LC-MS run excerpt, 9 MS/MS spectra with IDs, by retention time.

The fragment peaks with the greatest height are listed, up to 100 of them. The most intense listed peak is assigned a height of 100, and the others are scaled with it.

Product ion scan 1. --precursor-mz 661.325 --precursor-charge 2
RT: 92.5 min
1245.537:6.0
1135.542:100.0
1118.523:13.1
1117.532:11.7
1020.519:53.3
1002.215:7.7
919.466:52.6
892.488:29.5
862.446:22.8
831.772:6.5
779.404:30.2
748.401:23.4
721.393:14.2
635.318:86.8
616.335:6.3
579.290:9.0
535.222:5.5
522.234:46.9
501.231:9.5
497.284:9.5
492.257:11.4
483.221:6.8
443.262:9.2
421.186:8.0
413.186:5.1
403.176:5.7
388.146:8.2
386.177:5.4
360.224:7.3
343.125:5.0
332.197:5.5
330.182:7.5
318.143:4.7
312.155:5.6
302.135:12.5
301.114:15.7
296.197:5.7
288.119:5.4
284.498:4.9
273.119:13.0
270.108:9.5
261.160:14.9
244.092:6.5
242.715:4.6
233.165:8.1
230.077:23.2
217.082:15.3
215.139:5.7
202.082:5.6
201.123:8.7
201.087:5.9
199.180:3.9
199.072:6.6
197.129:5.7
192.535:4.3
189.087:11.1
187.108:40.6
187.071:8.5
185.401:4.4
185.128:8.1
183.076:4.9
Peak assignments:
m/z 421.186: y3
m/z 522.234: y4
m/z 635.318: y5
m/z 748.401: y6
m/z 862.446: y7
m/z 919.466: y8
m/z 1020.519: y9
m/z 1135.542: y10
m/z 187.108: b2
m/z 302.135: b3
m/z 273.119: y2-NH3
m/z 403.176: y3-H2O
m/z 1117.532: y10-H2O
m/z 1118.523: y10-NH3
m/z 189.087: internal DT-CO
m/z 197.129: internal IT-H2O
m/z 199.072: internal DT-H2O
m/z 215.139: internal IT
m/z 217.082: internal DT
m/z 388.146: internal DTGN
Hits: {"SVDTGNIITMDR": 0.99}
Matched intensity: 60%

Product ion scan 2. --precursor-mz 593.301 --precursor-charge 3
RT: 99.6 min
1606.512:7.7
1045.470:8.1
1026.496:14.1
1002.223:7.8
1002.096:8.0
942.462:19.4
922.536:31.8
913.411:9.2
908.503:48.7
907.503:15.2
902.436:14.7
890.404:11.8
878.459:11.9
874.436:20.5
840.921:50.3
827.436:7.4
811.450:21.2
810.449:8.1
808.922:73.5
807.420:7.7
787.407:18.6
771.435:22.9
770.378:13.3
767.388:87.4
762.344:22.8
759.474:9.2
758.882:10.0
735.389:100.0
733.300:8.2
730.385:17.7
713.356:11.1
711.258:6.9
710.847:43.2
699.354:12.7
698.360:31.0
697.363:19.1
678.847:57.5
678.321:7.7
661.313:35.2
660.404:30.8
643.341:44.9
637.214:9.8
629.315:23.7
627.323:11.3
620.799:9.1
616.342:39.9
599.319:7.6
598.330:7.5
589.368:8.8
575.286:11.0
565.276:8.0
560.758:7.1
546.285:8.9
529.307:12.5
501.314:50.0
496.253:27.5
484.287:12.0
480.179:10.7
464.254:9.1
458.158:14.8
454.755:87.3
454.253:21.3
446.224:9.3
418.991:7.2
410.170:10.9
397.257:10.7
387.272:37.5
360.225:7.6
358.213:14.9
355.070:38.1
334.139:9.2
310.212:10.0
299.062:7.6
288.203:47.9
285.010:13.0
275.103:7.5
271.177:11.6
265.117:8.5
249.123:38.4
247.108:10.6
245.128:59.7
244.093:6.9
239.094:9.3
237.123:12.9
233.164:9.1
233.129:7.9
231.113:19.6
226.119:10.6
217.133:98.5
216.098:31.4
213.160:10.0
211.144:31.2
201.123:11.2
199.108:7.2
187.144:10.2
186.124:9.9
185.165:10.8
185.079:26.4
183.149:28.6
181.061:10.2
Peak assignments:
m/z 288.203: y2
m/z 496.253: y8²⁺
m/z 661.313: y11²⁺
m/z 710.847: y12²⁺
m/z 767.388: y13²⁺
m/z 840.921: y14²⁺
m/z 245.128: b2
m/z 358.213: b3
m/z 271.177: y2-NH3
m/z 464.254: y8-CH4SO²⁺
m/z 629.315: y11-CH4SO²⁺
m/z 678.847: y12-CH4SO²⁺
m/z 735.389: y13-CH4SO²⁺
m/z 758.882: y13-NH3²⁺
m/z 808.922: y14-CH4SO²⁺
m/z 770.378: b7-NH3
m/z 217.133: a2
m/z 360.225: internal FIV
Hits: {"PFIVNTDAERAEM[+15.9949]LR": 0.90}
Matched intensity: 36%
Probable co-eluting peptide: YTYVASTIIR/2 at m/z 593.83, with b2 265.117, y5 589.368, y6 660.404, y7 759.474, y8 922.536

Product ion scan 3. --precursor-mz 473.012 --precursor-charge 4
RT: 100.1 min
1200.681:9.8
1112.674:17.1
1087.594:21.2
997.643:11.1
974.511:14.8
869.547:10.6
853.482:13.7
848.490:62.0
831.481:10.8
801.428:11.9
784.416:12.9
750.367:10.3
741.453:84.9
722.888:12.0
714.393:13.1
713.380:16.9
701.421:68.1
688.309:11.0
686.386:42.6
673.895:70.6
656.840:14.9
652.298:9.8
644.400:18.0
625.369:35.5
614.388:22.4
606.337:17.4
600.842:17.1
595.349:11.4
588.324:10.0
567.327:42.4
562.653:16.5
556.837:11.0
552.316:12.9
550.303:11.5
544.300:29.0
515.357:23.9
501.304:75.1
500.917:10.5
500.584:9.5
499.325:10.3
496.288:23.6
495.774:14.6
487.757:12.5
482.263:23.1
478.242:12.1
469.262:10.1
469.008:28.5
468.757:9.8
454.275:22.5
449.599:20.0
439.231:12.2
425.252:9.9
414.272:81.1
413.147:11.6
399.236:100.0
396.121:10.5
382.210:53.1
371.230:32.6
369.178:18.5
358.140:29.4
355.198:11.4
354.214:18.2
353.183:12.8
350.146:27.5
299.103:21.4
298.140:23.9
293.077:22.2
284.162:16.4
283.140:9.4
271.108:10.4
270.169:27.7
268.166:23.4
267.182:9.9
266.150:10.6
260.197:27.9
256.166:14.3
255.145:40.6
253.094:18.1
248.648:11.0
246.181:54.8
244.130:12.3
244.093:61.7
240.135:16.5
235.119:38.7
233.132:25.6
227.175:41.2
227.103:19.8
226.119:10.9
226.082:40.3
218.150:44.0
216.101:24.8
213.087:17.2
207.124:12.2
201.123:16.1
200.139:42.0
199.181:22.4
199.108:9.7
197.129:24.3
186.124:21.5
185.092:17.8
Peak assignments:
m/z 260.197: y2
m/z 515.357: y5
m/z 644.400: y6
m/z 741.453: y7
m/z 371.230: y7²⁺
m/z 869.547: y8
m/z 997.643: y9
m/z 499.325: y9²⁺
m/z 1112.674: y10
m/z 556.837: y10²⁺
m/z 625.369: y11²⁺
m/z 673.895: y12²⁺
m/z 449.599: y12³⁺
m/z 413.147: b3-NH3
m/z 750.367: b13-NH3²⁺
m/z 468.757: p-NH3⁴⁺
Hits: {"WENLPHDKKPEAALLK": 0.99}
Matched intensity: 17%
Probable co-eluting peptide: GKVNPAFSLSPVAK/3 at m/z 472.27, with b2 186.124, y2 218.150, b4 399.236, y4 414.272, b5 496.288, y5 501.304, b6 567.327, y6 614.388, y7 701.421, b7 714.393, b8 801.428, y8 848.490

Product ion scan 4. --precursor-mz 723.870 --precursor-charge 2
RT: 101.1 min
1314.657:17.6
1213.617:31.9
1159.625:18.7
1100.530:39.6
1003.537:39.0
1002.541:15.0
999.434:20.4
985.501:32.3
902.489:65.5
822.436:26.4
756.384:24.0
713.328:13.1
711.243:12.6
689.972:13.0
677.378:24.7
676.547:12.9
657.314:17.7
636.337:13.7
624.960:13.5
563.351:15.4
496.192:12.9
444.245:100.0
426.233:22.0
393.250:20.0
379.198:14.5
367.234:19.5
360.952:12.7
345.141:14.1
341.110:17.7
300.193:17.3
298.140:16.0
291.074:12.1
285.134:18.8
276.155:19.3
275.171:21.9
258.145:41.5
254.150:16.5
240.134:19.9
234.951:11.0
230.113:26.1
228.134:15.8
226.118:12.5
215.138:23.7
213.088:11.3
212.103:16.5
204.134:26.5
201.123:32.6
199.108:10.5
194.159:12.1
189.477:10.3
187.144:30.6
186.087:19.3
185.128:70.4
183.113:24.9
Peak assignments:
m/z 393.250: y3
m/z 677.378: y5
m/z 902.489: y7
m/z 1003.537: y8
m/z 1159.625: y10
m/z 345.141: b4
Hits: {"ADTGVTPQFHFVK": 0.90}
Matched intensity: 15%

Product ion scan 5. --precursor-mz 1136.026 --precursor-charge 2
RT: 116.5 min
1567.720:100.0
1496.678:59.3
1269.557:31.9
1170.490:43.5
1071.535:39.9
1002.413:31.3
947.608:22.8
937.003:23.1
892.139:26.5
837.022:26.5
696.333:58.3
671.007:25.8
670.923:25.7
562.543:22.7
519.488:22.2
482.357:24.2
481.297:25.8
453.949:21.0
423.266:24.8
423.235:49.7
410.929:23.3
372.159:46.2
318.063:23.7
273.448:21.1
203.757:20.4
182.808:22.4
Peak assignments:
m/z 423.235: y3
m/z 696.333: y6
m/z 1170.490: y10
m/z 1269.557: y11
m/z 1496.678: y13
m/z 1567.720: y14
m/z 372.159: b3-H2O
Hits: {"EIM[+15.9949]TNVALNVEETDSADTFR": 0.90}
Matched intensity: 45%

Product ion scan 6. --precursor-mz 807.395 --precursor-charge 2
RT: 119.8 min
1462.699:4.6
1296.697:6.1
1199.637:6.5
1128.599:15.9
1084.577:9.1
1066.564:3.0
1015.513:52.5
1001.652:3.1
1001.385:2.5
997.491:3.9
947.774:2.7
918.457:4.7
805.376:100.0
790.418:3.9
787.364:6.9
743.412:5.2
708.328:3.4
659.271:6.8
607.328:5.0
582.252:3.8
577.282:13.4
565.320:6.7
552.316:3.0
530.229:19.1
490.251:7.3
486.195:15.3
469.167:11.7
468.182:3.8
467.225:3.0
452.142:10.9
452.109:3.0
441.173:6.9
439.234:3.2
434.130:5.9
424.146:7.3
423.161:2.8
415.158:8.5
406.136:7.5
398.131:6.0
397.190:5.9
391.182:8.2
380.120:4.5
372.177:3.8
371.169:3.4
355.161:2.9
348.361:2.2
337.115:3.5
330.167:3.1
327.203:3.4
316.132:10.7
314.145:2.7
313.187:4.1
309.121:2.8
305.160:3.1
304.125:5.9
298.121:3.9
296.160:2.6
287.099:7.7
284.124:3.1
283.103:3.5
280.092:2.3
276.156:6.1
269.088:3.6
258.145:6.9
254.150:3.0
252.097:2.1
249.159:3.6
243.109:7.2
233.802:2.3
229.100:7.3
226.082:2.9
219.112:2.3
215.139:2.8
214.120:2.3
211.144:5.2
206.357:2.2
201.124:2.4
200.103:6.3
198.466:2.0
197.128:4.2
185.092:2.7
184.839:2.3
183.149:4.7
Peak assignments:
m/z 276.156: y2
m/z 391.182: y3
m/z 490.251: y4
m/z 577.282: y5
m/z 708.328: y6
m/z 805.376: y7
m/z 918.457: y8
m/z 1015.513: y9
m/z 1128.599: y10
m/z 1199.637: y11
m/z 287.099: b3
m/z 415.158: b4
m/z 486.195: b5
m/z 258.145: y2-H2O
m/z 787.364: y7-H2O
m/z 269.088: b3-H2O
m/z 398.131: b4-NH3
m/z 468.182: b5-H2O
m/z 469.167: b5-NH3
m/z 582.252: b6-NH3
m/z 183.149: internal LP-CO
m/z 200.103: internal QA
m/z 211.144: internal LP
m/z 229.100: internal PM
m/z 243.109: internal NQ
m/z 298.121: internal PMS-H2O
m/z 313.187: internal QAL
m/z 314.145: internal NQA
m/z 316.132: internal PMS
m/z 371.169: internal GNQA
m/z 439.234: internal PIPM
m/z 530.229: internal PMSVD
m/z 659.271: internal PMSVDE
Hits: {"DGNQALPIPMSVDEK": 0.99}
Matched intensity: 66%

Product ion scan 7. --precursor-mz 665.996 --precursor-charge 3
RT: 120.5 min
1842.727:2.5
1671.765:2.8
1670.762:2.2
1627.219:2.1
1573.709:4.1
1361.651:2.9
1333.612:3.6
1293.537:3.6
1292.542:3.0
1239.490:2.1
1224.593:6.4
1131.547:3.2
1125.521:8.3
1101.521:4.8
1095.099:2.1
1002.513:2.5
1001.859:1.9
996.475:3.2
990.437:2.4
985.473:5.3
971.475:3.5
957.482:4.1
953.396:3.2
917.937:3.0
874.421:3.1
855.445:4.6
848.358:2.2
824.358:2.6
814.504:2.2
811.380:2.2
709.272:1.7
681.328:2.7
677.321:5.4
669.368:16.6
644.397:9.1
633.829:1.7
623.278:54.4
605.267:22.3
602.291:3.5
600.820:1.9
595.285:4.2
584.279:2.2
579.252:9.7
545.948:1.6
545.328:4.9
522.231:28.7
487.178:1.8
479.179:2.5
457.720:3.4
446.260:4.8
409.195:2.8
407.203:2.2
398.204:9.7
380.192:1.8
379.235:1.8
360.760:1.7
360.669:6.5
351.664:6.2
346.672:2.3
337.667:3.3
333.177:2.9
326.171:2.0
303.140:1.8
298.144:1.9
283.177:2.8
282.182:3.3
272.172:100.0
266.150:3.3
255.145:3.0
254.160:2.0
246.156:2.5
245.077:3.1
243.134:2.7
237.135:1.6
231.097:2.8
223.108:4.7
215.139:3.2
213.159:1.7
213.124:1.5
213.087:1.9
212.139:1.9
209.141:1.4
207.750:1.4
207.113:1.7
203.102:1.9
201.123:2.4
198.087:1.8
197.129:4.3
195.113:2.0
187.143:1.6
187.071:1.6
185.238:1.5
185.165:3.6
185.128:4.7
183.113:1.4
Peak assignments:
m/z 333.177: y3
m/z 446.260: y4
m/z 545.328: y5
m/z 644.397: y6
m/z 814.504: y8
m/z 677.321: b5
m/z 824.358: b6
m/z 953.396: b7
m/z 1239.490: b10
m/z 303.140: b2-NH3
Hits: {"YRLEDM[+15.9949]ENDGIVVLGEK": 0.90}
Matched intensity: 8%

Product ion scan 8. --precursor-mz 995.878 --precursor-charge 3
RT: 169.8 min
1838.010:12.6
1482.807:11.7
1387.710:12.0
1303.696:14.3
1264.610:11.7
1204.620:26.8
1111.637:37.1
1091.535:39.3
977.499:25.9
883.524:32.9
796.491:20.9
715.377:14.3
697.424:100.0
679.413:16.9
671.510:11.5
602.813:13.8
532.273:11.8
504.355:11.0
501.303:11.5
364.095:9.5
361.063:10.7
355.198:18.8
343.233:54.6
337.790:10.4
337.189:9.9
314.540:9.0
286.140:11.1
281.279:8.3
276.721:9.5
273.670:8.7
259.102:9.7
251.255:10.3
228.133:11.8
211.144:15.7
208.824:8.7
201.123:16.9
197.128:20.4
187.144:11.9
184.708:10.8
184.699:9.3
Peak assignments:
m/z 343.233: y3
m/z 501.303: y5
m/z 697.424: y7
m/z 796.491: y8
m/z 883.524: y9
m/z 1111.637: y11
m/z 1482.807: y15
m/z 977.499: b9
m/z 1091.535: b10
m/z 1204.620: b11
m/z 602.813: b11²⁺
m/z 1303.696: b12
m/z 679.413: y7-H2O
m/z 1387.710: b13-NH3
m/z 197.128: internal VP
m/z 201.123: internal SL
m/z 228.133: internal LN
m/z 259.102: internal SNG
m/z 286.140: internal GID
m/z 355.198: internal PVGT
Hits: {"FGSSLDKELNIVTVSNGIDISVPVGTPVK": 0.90}
Matched intensity: 70%

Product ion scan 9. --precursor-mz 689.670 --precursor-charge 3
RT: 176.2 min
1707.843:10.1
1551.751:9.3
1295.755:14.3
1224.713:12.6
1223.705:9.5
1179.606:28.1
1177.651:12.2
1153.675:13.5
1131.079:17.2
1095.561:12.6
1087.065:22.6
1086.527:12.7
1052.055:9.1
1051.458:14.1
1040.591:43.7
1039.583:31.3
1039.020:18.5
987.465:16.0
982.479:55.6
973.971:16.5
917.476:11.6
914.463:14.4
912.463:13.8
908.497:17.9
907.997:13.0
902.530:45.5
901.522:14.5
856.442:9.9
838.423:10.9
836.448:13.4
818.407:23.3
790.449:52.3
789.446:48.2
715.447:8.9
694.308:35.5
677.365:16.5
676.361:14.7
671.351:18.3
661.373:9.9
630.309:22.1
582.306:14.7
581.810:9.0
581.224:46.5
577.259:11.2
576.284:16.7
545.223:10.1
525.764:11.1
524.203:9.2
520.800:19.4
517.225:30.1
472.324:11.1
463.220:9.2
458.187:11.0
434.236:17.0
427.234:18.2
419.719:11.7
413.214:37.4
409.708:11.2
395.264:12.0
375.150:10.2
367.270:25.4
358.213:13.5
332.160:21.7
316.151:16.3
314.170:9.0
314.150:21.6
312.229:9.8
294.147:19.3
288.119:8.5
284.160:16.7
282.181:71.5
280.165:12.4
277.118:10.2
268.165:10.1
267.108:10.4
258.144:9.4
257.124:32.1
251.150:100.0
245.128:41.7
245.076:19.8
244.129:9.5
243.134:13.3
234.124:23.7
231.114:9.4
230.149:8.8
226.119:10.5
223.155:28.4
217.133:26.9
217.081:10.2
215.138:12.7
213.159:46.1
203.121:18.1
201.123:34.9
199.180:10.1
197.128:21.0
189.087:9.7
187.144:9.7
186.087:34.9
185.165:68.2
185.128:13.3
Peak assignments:
m/z 294.147: y2
m/z 524.203: y4
m/z 581.224: y5
m/z 694.308: y6
m/z 1051.458: y9
m/z 215.138: b2
m/z 463.220: b4
m/z 818.407: b7
m/z 917.476: b8
m/z 230.149: y2-CH4SO
m/z 277.118: y2-NH3
m/z 630.309: y6-CH4SO
m/z 987.465: y9-CH4SO
m/z 517.225: y9-H2O²⁺
m/z 1086.527: y10-CH4SO
m/z 197.128: b2-H2O
m/z 187.144: a2
Hits: {"ITTM[+15.9949]LNQVVDEILGDDM[+15.9949]K": 0.90}
Matched intensity: 15%

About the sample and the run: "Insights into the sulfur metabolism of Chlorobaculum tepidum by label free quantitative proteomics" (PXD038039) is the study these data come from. Sampled organism(s): Chlorobaculum tepidum TLS. Sample conditions: material: whole cell lysate; time: 20 hours post incubation. The protein sample was treated with trypsin for digestion. Peptides were fragmented with HCD.